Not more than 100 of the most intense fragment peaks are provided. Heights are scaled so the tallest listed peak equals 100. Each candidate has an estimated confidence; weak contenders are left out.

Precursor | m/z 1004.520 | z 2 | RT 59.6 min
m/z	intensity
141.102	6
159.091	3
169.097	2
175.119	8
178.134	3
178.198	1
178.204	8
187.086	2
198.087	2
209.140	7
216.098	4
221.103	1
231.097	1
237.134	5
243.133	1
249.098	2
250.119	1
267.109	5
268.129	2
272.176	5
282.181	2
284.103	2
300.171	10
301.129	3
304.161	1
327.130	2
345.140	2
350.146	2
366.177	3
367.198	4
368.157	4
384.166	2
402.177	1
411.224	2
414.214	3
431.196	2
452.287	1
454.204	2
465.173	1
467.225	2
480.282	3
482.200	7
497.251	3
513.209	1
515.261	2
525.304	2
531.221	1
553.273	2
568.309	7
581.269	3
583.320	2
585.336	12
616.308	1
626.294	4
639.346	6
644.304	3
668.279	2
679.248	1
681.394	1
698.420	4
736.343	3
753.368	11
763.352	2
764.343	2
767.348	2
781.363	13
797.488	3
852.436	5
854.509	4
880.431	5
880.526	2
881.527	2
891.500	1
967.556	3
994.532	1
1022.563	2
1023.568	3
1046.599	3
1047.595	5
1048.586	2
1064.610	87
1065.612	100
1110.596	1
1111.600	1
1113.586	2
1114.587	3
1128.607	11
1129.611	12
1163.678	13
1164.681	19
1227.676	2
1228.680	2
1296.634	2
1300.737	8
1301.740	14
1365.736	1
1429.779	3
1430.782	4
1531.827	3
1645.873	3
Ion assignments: 175.119 y(1), 304.161 y(2), 585.336 y(5), 698.420 y(6), 797.488 y(7), 1128.607 y(10), 1227.676 y(11), 300.171 b(2), 414.214 b(3), 515.261 b(4), 644.304 b(5), 781.363 b(6), 880.431 b(7), 568.309 y(5)-NH3, 681.394 y(6)-NH3, 880.526 y(8)-CH4SO, 967.556 y(9)-CH4SO, 1064.610 y(10)-CH4SO, 1110.596 y(10)-H2O, 1163.678 y(11)-CH4SO, 1300.737 y(12)-CH4SO, 1429.779 y(13)-CH4SO, 497.251 b(4)-H2O, 626.294 b(5)-H2O, 763.352 b(6)-H2O, 764.343 b(6)-NH3, 272.176 a(2), 616.308 a(5), 753.368 a(6), 852.436 a(7), 159.091 Imm-W, 881.527 y(8)-CH4SO+i, 1065.612 y(10)-CH4SO+i, 1111.600 y(10)-H2O+i, 1129.611 y(10)+i, 1228.680 y(11)+i, 1430.782 y(13)-CH4SO+i
Candidates, best first: {"LWNTEHVPSM(ox)VLPALER": "very strong, 99%"}
Mods: oxidation on M10 | Molecular formula: C90H142N24O26S | Calculated mass: 2007.0248 Da | Explained intensity: 65% | Backbone bonds with an ion: 11 of 16 | Organism: Mus musculus | Observed mass: 2007.025 Da | Residues the ladder does not order: L1-W2, P8-M10, P13-L15

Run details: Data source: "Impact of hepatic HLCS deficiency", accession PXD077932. The sample material stems from Mus musculus. The sample: run type: fraction series; material: liver; genotype: Hlcs floxed; time: 24 h fasted; tmt mix: eGFP-injected control and iCre-injected Hlcs liver knockout; fraction: 13. Protein cleavage by trypsin. For these measurements the instrument was Orbitrap Fusion Lumos and fragmentation was done by HCD.